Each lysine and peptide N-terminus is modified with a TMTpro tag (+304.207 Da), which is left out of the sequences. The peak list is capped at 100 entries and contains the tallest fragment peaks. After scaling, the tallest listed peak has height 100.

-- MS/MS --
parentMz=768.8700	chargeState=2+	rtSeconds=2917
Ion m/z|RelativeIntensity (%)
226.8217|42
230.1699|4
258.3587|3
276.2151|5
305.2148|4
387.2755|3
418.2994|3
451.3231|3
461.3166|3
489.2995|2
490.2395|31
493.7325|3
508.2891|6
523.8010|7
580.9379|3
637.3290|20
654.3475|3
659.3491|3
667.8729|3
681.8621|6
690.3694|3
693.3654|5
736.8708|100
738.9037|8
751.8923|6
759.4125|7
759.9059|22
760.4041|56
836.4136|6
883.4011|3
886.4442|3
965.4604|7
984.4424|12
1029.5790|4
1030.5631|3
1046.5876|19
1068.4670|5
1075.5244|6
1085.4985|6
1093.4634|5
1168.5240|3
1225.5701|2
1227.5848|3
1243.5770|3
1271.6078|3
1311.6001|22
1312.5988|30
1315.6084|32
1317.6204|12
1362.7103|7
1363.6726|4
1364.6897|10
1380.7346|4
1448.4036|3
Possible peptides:
1. M[Oxidation]TTMDEYVAR, probability 0.90
Chemical formula: C58[13C]7H106N14[15N]2O22S2
Monoisotopic mass: 1535.7285 Da
Bond coverage: 5 of 9
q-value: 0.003
Protein match: Chaperone protein HtpG (htpG, P61184)
Taxon: Bdellovibrio bacteriovorus
Observed mass: 1535.725 Da
Order not shown by the fragments: M4-D5, Y7-R10
Ion assignments: 305.2148 [tag ion], 489.2995 [b2-CH4SO], 508.2891 [y4], 637.3290 [y5], 654.3475 [b3], 736.8708 [precursor-CH4SO^2], 836.4136 [b5-CH4SO], 883.4011 [y7], 965.4604 [b6-CH4SO], 984.4424 [y8], 1068.4670 [y9-NH3], 1085.4985 [y9], 1227.5848 [b8-CH4SO]

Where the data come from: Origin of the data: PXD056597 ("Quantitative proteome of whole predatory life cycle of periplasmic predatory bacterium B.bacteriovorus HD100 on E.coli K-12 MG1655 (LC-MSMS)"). Source organism: Bdellovibrio bacteriovorus HD100. Sample conditions: strain: HD100 and K-12 MG1655; material: cell pellet; genotype: wild type; medium: Ca/HEPES buffer. The proteins underwent trypsin digestion. Recorded on Orbitrap Fusion Lumos.